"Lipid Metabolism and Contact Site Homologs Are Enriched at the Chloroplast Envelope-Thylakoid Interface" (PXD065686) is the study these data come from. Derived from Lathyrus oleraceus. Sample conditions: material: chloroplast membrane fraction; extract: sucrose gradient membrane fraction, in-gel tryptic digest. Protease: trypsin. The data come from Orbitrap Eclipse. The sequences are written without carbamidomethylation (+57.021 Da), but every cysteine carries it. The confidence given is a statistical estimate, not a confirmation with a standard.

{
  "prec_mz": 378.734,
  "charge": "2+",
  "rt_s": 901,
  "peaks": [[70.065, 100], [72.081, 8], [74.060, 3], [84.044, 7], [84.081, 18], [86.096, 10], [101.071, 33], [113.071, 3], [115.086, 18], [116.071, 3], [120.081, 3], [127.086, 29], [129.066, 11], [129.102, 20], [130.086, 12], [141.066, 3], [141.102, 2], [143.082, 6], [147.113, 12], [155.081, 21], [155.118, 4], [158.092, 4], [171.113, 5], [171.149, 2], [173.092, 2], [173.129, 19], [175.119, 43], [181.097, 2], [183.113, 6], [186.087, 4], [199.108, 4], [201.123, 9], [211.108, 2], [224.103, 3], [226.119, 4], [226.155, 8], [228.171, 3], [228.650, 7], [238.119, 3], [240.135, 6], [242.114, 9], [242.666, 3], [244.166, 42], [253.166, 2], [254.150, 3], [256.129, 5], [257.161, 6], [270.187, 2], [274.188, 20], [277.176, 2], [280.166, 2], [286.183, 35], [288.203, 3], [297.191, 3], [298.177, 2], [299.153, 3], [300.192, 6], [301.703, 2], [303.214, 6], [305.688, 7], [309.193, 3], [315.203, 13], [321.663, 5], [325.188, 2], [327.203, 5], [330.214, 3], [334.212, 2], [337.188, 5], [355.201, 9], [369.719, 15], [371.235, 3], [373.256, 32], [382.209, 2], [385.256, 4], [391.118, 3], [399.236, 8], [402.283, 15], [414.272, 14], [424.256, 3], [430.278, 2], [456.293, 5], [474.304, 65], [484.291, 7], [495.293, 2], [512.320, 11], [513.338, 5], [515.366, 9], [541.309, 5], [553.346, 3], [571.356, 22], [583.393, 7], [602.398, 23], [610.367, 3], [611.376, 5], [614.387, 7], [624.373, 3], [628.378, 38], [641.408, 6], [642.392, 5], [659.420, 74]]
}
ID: AATVVAPK
Match confidence: very high
Elemental formula: C34H61N9O10 | Theoretical neutral mass: 755.4541 Da | Share of listed intensity explained: 29% | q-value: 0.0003 | Neutral mass: 755.453 Da | Order not fixed by the main ion series: none
Annotation: 147.11 y1, 244.17 y2, 315.20 y3, 414.27 y4, 513.34 y5, 614.39 y6, 143.08 b2, 129.10 y1-H2O, 130.09 y1-NH3, 226.16 y2-H2O, 297.19 y3-H2O, 298.18 y3-NH3, 334.21 y7-H2O(2+), 226.12 b3-H2O, 325.19 b4-H2O, 424.26 b5-H2O, 495.29 b6-H2O, 115.09 a2, 300.19 int. TVV, 70.07 imm(P), 72.08 imm(V), 74.06 imm(T), 84.08 imm(K-NH3)